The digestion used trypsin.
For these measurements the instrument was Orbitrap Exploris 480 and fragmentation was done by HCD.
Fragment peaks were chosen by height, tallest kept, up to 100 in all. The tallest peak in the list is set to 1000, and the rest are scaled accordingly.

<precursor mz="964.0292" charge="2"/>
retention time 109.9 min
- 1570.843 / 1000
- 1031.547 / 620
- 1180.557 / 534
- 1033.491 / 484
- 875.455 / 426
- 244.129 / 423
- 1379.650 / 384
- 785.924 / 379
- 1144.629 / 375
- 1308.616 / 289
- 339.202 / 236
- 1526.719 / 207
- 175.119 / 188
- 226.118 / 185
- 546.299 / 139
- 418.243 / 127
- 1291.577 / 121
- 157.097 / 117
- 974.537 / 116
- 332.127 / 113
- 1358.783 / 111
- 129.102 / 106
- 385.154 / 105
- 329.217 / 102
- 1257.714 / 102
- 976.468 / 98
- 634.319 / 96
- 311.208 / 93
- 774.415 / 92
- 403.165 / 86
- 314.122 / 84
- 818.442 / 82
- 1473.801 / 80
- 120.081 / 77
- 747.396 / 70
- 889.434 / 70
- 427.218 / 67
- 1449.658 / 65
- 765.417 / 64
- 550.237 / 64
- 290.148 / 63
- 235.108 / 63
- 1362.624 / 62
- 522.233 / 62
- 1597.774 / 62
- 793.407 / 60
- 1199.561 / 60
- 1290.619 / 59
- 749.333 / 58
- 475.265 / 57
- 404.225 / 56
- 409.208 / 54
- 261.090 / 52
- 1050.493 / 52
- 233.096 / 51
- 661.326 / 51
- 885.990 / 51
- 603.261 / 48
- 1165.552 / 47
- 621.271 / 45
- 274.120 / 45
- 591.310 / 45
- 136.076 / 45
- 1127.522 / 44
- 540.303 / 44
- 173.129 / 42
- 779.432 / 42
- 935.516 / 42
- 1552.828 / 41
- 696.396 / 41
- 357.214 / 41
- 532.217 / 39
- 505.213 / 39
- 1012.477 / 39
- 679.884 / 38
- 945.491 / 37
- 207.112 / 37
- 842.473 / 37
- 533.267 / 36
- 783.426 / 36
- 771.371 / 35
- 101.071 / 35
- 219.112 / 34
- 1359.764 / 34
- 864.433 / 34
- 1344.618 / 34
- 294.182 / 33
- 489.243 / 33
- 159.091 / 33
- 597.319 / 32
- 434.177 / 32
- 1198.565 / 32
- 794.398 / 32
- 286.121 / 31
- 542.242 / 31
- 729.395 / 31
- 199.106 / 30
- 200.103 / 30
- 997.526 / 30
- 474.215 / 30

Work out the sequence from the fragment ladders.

Precursor m/z = 964.0292, charge = 2+, neutral mass = 1926.044 Da.

For the y series, read from the C-terminus and start from water plus a proton (19.018):
y1 175.119: +156.101 = R
y2 290.148: +115.029 = D
y3 418.243: +128.095 = K
y4 533.267: +115.024 = D
y5 634.319: +101.052 = T
y6 747.396: +113.077 = L/I
y7 818.442: +71.046 = A
y8 875.455: +57.013 = G
y9 974.537: +99.082 = V
y10 1031.547: +57.010 = G
y11 1144.629: +113.082 = L/I
y12 1257.714: +113.085 = L/I
y14 1473.801: +216.087 = perhaps D + T, or E + S (order unknown)
y15 1570.843: +97.042 = P
Beyond the last y ion, up to the whole peptide (MH+): 356.21 = a gap that this step does not resolve

Series: b; read from: N-terminus; start: a proton (1.007):
b? 157.097: +156.090 = perhaps R, or G + V (order unknown)
b? 244.129: +87.032 = S
b? 357.214: +113.085 = L/I
b? 783.426: +426.212 = a gap that this step does not resolve

Putting the steps together: {156.090}SLP{216.087}LLGVGALTDKDR. This is not a full sequence. Read L as L or I.

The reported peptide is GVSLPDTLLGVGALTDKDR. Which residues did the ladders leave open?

Gap 156.090 -> GV (156.090)
Gap 216.087 -> DT (216.075)
The whole peptide comes to 1926.042 Da, against 1926.044 measured.

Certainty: almost certain, 99%
Marked peaks:
  1570.84 y15
  1031.55 y10
  875.46 y8
  244.13 b3
  785.92 y15²⁺
  1144.63 y11
  339.20 b4-H2O
  175.12 y1
  226.12 b3-H2O
  418.24 y3
  157.10 b2
  974.54 y9
  1358.78 y13
  129.10 a2
  329.22 a4
  1257.71 y12
  634.32 y5
  818.44 y7
  1473.80 y14
  747.40 y6
  427.22 internal LPDT
  765.42 b8-H2O
  290.15 y2
  885.99 y17²⁺
  540.30 internal PDTLL
  935.52 y18²⁺
  1552.83 y15-H2O
  357.21 b4
  679.88 y13²⁺
  842.47 y16²⁺
  533.27 y4
  783.43 b8
  729.40 y6-H2O
Apparently also in the isolation window: EMAAFAQFGSDLDAATQR (2+, m/z 964.94): b2 261.09, b3 332.13, b4 403.17, y3 404.23, y4 475.27, y5 546.30, b6 621.27, y6 661.33, b7 749.33, y7 774.42, y8 889.43, y9 976.47, y10 1033.49, y11 1180.56, y12 1308.62, y13 1379.65, y14 1526.72